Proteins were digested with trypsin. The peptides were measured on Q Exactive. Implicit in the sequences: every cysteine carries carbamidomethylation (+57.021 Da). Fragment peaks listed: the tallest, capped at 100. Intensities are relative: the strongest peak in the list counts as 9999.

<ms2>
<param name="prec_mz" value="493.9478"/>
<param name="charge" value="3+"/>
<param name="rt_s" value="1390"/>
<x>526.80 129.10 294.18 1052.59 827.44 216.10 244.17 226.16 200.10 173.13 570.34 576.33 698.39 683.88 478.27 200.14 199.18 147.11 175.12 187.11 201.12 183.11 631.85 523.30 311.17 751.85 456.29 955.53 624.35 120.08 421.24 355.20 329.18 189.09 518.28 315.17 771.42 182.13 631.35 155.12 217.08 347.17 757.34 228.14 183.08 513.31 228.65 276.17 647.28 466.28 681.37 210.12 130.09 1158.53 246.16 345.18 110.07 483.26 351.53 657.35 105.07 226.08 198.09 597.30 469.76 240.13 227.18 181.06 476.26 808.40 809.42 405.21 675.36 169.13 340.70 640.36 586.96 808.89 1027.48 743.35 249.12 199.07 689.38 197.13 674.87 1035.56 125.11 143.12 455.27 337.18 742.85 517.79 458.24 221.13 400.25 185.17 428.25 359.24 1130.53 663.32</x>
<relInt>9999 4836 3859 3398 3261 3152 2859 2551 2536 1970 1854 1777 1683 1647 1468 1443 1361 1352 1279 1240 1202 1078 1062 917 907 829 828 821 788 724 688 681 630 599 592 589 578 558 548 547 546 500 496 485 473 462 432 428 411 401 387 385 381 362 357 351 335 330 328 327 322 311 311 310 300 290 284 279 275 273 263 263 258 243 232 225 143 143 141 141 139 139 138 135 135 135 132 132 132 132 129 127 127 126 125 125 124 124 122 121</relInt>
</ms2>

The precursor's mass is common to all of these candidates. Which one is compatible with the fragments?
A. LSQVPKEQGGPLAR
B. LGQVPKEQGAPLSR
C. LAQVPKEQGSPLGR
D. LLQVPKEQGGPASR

A: LSQVPKEQGGPLAR.

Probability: 0.99
Fragment assignments: 169.13 int(VP-CO), 173.13 a2, 175.12 y1, 183.11 b2-H2O, 197.13 int(VP), 198.09 int(SQ-H2O), 200.14 int(QV-CO), 201.12 b2, 216.10 int(SQ), 226.16 int(PK), 228.14 int(QV), 228.65 y4 2+, 246.16 y2, 311.17 b3-H2O, 315.17 int(SQV), 329.18 b3, 337.18 int(PKE-H2O), 355.20 int(PKE), 359.24 y3, 400.25 a4, 405.21 y8-H2O 2+, 428.25 b4, 456.29 y4, 469.76 y9-NH3 2+, 478.27 y9 2+, 483.26 int(PKEQ), 513.31 y5, 517.79 y10-H2O 2+, 518.28 y10-NH3 2+, 526.80 y10 2+, 570.34 y6, 576.33 y11 2+, 597.30 int(PKEQGG), 631.35 y12-H2O 2+, 631.85 y12-NH3 2+, 640.36 y12 2+, 674.87 y13-H2O 2+, 675.36 y13-NH3 2+, 681.37 y7-NH3, 683.88 y13 2+, 698.39 y7, 809.42 y8-H2O, 827.44 y8, 955.53 y9, 1035.56 y10-NH3, 1052.59 y10